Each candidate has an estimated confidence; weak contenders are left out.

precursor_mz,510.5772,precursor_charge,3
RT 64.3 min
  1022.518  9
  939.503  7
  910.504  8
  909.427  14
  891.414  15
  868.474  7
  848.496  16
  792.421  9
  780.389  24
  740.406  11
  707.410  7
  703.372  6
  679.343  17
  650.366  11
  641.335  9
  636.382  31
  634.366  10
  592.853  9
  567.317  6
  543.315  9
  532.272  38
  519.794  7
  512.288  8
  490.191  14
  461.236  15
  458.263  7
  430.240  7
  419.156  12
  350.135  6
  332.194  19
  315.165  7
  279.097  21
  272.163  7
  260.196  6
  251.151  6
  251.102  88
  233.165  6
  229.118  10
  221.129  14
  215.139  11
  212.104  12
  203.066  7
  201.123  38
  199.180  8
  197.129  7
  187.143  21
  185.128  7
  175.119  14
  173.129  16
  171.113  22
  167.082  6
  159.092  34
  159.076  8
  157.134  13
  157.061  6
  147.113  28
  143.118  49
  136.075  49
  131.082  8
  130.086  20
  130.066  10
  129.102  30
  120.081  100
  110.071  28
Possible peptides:
* DYASALETFAEGQK (prob. 99%)
Calculated mass: 1528.7046 Da
Bond coverage: 10 of 13
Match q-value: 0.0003
Species: Mus musculus
Ion assignments: 120.08 -> Imm-F | 129.10 -> y1-H2O | 130.09 -> y1-NH3 | 131.08 -> AS-CO internal | 136.08 -> Imm-Y | 147.11 -> y1 | 157.13 -> AL-CO internal | 159.08 -> AS internal | 185.13 -> AL internal | 251.10 -> a2 | 279.10 -> b2 | 315.17 -> y3-NH3 | 332.19 -> y3 | 350.14 -> b3 | 419.16 -> b4-H2O | 461.24 -> y4 | 490.19 -> b5-H2O | 532.27 -> y5 | 679.34 -> y6 | 780.39 -> y7 | 891.41 -> y8-H2O | 909.43 -> y8 | 1022.52 -> y9

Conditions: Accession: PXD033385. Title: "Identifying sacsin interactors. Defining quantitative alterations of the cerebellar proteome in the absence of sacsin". Species in the dataset: Homo sapiens and Mus musculus. Sample conditions: strain: C57BL/6; material: cerebellum; genotype: wild type; extract: whole tissue lysate (8 M urea); method: Orbitrap Exploris 480. Enzyme: trypsin. The method of fragmentation was HCD.